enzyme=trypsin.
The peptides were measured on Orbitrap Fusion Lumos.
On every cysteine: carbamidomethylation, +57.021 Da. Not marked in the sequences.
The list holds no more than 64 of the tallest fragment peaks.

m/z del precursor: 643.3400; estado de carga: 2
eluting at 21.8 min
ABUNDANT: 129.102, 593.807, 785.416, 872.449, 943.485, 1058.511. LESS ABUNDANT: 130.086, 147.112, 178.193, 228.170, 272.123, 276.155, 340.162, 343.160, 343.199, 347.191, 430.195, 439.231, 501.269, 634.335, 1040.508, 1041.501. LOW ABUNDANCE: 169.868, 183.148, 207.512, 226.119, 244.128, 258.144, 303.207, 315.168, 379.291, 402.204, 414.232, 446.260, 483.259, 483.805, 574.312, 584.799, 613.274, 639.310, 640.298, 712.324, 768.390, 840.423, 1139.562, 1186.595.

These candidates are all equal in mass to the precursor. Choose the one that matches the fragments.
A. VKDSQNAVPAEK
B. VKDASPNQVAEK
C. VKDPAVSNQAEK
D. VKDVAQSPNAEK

The answer is B. Matched b and y ions by option: 10 for A, 17 for B, 10 for C and 10 for D.

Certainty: 99%
Ion assignments: {"y1-H2O": 129.102, "y1-NH3": 130.086, "y1": 147.112, "b2": 228.170, "internal KD": 244.128, "y2-H2O": 258.144, "y2": 276.155, "internal KDA": 315.168, "internal PNQ": 340.162, "b3": 343.199, "y3": 347.191, "b4": 414.232, "internal PNQV": 439.231, "y4": 446.260, "b5-H2O": 483.259, "b5": 501.269, "y5": 574.312, "y11-H2O++": 584.799, "y11++": 593.807, "p-H2O++": 634.335, "internal PNQVAE": 639.310, "y7-NH3": 768.390, "y7": 785.416, "b8": 840.423, "y8": 872.449, "y9": 943.485, "y10-H2O": 1040.508, "y10-NH3": 1041.501, "y10": 1058.511, "b11": 1139.562, "y11": 1186.595}